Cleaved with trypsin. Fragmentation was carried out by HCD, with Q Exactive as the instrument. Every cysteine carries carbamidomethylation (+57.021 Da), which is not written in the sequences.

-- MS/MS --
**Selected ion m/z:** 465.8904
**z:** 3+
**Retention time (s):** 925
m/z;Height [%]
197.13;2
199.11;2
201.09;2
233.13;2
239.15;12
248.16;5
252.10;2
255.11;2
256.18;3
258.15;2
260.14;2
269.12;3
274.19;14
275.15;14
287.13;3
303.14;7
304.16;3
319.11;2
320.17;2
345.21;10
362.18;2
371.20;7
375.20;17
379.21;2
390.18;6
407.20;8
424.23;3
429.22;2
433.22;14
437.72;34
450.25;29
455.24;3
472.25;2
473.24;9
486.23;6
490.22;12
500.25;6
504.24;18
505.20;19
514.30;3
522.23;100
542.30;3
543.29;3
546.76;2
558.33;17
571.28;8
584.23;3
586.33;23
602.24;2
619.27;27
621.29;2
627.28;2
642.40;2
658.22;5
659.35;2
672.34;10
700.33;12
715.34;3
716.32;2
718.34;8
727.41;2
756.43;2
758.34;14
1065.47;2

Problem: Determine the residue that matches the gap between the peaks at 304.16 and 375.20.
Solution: Measured gap 71.04 versus residue mass 71.04: a match to alanine (A).

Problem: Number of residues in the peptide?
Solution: It has 11 residues.

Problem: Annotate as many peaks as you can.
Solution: 201.09 is EA internal; 256.18 is VR internal; 287.13 is y2-NH3; 303.14 is b2-NH3; 304.16 is y2; 320.17 is b2; 371.20 is DVR internal; 375.20 is y3; 379.21 is a3; 390.18 is b3-NH3; 407.20 is b3; 437.72 is y7++; 486.23 is y4-H2O; 500.25 is VRDE internal; 504.24 is y4; 505.20 is b4-NH3; 522.23 is b4; 546.76 is b9++; 602.24 is y5-NH3; 619.27 is y5; 758.34 is y6-NH3

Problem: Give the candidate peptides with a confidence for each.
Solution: RYSDVRDEAER
Posterior probability: 0.99

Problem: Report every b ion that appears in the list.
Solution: b2, b3, b4 and b9.